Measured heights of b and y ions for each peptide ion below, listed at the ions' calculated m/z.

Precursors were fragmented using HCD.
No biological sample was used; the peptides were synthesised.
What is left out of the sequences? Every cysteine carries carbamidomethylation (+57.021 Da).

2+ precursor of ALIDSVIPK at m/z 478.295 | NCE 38
147.113	114	y1
185.128	212	b2
244.166	999	y2
298.213	5	b3
357.250	100	y3
456.318	9	y4
543.350	67	y5
658.377	152	y6
771.461	81	y7
884.545	4	y8

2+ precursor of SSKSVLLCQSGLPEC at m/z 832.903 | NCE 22
179.048	59	y1
303.166	15	b3
308.091	12	y2
390.198	12	b4
405.144	999	y3
489.267	55	b5
518.228	27	y4
575.249	22	y5
602.351	103	b6
630.834	4	b12^2+
662.281	43	y6
679.361	14	b13^2+
715.435	207	b7
743.882	77	b14^2+
745.871	8	y13^2+
790.340	52	y7
875.466	49	b8
950.371	180	y8
1003.524	39	b9
1063.455	71	y9
1090.556	30	b10
1147.578	21	b11
1176.539	41	y10
1260.662	561	b12
1275.607	8	y11
1362.639	9	y12
1486.757	24	b14

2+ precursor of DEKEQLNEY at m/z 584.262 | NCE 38
182.081	999	y1
245.077	234	b2
311.124	35	y2
315.640	24	b5^2+
372.182	19	b6^2+
373.172	116	b3
425.167	85	y3
493.725	26	b8^2+
502.214	372	b4
630.273	425	b5
666.309	15	y5
743.357	199	b6
795.352	15	y6
857.400	71	b7
923.447	46	y7
986.443	20	b8

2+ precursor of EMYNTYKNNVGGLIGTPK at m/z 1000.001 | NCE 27
244.166	999	y2
261.090	127	b2
345.213	151	y3
402.235	261	y4
515.319	147	y5
538.197	139	b4
742.446	322	y8
788.428	270	y15^2+
802.308	162	b6
869.960	294	y16^2+
955.557	229	y10
1069.600	378	y11
1197.695	342	y12
1257.557	156	b10
1360.758	211	y13
1654.789	137	b15

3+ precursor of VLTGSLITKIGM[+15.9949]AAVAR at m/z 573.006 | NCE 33
175.119	86	y1
213.160	602	b2
246.156	55	y2
314.207	84	b3
317.671	8	y6^2+
345.224	60	y3
346.181	6	y7^2+
371.229	52	b4
402.723	10	y8^2+
416.262	78	y4
458.261	32	b5
466.771	185	y9^2+
487.299	130	y5
517.295	473	y10^2+
542.342	32	b11^2+
571.345	22	b6
573.837	385	y11^2+
630.379	173	y12^2+
634.334	67	y6
673.895	176	y13^2+
684.429	12	b7
691.356	523	y7
702.406	364	y14^2+
736.431	6	b15^2+
752.929	999	y15^2+
804.440	377	y8
809.471	126	y16^2+
932.535	137	y9
1033.582	285	y10
1083.677	24	b11
1146.666	58	y11
1259.750	8	y12